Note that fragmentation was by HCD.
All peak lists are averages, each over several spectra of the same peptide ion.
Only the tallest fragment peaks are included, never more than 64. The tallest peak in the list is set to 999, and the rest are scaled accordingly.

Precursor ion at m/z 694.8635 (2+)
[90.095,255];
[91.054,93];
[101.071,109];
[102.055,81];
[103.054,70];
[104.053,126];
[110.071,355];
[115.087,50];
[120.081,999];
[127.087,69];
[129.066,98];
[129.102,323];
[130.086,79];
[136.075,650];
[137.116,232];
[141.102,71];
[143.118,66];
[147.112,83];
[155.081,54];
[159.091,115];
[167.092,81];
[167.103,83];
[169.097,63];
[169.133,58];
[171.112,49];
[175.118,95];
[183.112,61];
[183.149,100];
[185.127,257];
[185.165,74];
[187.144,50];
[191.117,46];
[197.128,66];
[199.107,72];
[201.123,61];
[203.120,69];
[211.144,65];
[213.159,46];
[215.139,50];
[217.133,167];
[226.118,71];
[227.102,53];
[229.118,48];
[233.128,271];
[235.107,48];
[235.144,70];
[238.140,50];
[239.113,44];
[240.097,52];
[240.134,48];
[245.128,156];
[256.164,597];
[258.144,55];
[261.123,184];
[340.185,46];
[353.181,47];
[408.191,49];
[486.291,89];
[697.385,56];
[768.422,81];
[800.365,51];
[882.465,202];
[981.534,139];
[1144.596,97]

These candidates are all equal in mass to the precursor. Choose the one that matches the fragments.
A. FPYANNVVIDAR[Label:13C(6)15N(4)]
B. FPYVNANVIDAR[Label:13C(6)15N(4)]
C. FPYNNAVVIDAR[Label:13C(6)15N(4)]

Candidate B, FPYVNANVIDAR[Label:13C(6)15N(4)]. Matched b and y ions per candidate: 6 for A, 9 for B and 6 for C.

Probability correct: 99%
Peaks accounted for:
immonium F: 120.08
immonium Y: 136.08
y1: 185.13
int. VI-CO: 185.17
int. ID-CO: 201.12
int. VI: 213.16
a2: 217.13
int. ID: 229.12
int. PY-CO: 233.13
b2: 245.13
y2: 256.16
int. PY: 261.12
y3-H2O: 353.18
b3: 408.19
y6: 697.39
y7: 768.42
y8: 882.47
y9: 981.53
y10: 1144.60